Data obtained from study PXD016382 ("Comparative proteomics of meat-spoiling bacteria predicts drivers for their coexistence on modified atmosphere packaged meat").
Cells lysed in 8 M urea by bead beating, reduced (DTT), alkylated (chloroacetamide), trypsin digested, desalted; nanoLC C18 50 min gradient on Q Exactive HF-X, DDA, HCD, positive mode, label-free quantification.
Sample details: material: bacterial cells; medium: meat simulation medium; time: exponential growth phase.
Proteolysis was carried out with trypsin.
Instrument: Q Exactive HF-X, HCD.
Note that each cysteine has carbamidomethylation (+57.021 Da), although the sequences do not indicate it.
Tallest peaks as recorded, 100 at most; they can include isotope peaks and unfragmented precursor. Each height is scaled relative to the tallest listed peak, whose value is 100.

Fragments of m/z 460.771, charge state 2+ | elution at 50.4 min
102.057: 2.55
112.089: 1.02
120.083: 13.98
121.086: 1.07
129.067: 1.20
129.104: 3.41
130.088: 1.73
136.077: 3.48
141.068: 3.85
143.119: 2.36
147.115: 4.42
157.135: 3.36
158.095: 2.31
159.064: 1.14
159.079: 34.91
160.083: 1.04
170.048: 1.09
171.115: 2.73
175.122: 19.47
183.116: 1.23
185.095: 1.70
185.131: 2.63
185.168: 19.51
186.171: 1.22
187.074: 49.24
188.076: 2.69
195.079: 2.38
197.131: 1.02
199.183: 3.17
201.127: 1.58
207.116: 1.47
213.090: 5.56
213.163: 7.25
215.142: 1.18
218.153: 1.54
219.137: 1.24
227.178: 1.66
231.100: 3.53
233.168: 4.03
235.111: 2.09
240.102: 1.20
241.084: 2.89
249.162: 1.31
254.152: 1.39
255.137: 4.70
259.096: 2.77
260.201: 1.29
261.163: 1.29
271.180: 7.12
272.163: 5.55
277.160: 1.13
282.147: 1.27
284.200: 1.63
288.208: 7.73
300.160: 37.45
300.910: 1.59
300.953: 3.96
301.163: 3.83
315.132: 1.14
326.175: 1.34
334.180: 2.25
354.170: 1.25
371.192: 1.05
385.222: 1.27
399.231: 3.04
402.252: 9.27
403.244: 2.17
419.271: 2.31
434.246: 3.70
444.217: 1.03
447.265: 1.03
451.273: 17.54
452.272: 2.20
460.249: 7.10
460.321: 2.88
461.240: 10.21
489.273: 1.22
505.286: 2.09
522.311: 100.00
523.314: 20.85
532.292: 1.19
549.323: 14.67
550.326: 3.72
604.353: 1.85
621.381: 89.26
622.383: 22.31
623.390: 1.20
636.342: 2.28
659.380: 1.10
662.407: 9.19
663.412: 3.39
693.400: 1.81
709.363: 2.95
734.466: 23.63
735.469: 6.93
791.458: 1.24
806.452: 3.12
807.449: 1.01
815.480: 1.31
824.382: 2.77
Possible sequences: {"DALVAYLR": "99%"}
PTMs: none
Formula: C42H69N11O12
Cleavages seen: 6 of 7
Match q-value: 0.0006
Labelled peaks:
* 175.122 = y(1) +R
* 288.208 = y(2) +L
* 451.273 = y(3) +Y
* 522.311 = y(4) +A
* 621.381 = y(5) +V
* 734.466 = y(6) +L
* 187.074 = b(2) +DA
* 300.160 = b(3) +L
* 399.231 = b(4) +V
* 158.095 = y(1)-17
* 271.180 = y(2)-17
* 434.246 = y(3)-17
* 505.286 = y(4)-17
* 604.353 = y(5)-17
* 282.147 = b(3)-18
* 159.079 = a(2)
* 272.163 = a(3)
* 143.119 = internal VA-28
* 157.135 = internal AL-28
* 171.115 = internal VA
* 185.131 = internal AL
* 185.168 = internal LV-28
* 207.116 = internal AY-28
* 213.163 = internal LV
* 235.111 = internal AY
* 249.162 = internal YL-28
* 277.160 = internal YL
* 284.200 = internal ALV
* 334.180 = internal VAY
* 447.265 = internal LVAY
* 112.089 = imm. R-17
* 136.077 = imm. Y
* 160.083 = a(2) M+1
* 186.171 = internal LV-28 M+1
* 188.076 = b(2) M+1
* 301.163 = b(3) M+1
* 452.272 = y(3) M+1
* 523.314 = y(4) M+1
* 622.383 = y(5) M+1
* 623.390 = y(5) M+2
* 735.469 = y(6) M+1
Probably mixed in: EELFNLR (2+, m/z 460.75): b(2) 259.096, y(3) 402.252, y(4) 549.323, y(5) 662.407, y(6) 791.458